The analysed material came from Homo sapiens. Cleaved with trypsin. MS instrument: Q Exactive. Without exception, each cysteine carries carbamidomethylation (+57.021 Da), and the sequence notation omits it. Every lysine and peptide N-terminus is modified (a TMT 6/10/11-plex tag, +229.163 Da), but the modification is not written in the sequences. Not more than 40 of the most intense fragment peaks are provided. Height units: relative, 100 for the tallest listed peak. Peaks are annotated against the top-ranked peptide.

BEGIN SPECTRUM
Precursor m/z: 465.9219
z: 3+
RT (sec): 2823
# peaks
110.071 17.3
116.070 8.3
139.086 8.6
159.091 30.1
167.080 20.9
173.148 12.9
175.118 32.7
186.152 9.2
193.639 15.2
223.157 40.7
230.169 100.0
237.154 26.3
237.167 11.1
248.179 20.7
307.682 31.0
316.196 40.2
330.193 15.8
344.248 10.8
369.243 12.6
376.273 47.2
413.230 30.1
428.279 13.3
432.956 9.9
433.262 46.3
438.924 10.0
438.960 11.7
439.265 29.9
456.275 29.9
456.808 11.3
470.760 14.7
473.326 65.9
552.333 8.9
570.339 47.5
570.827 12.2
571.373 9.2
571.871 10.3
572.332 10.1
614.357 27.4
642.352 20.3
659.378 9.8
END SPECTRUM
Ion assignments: 376.273 is y1 +K, 473.326 is y2 +P, 237.167 is y2++, 193.639 is b1++ +R, 237.154 is b2++ +S, 659.378 is b3 +W, 330.193 is b3++, 456.275 is b2-NH3, 642.352 is b3-NH3, 413.230 is b5-H3PO4++, 433.262 is parent-H3PO4+++, 159.091 is immonium W, 230.169 is whole tag
Proposed peptide: RSWPS(ph)PK, 0.99
Molecular formula: C55[13C]8H101N14[15N]2O17P
Cleavages seen: 5 of 6
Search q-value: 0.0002